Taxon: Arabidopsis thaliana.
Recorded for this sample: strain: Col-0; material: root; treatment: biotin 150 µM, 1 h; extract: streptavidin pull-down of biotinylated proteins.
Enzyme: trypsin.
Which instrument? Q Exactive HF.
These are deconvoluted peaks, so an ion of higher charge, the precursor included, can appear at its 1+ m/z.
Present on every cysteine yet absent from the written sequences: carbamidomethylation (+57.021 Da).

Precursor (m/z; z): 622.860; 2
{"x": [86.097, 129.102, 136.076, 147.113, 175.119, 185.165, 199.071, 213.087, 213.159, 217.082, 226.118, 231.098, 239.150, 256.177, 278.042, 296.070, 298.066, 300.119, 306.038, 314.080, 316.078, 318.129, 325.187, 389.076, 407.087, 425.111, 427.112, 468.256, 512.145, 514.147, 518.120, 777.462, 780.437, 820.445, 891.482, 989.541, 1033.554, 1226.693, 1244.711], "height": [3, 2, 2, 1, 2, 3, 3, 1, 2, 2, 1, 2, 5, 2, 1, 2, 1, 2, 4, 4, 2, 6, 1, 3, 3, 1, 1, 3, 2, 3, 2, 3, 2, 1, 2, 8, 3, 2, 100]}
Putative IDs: {"VRPDFLVVGSR": "90%"}
Chemical formula: C56H93N17O15 | Explained intensity: 66% | Neutral mass: 1243.705 Da | Residues the ladder does not order: V1-R2, P3-D4, F5-S10
Assignments: 175.12 (y1), 777.46 (y7), 989.54 (y9), 256.18 (b2), 468.26 (b4), 239.15 (b2-NH3), 1244.71 (p), 86.10 (immonium L/I)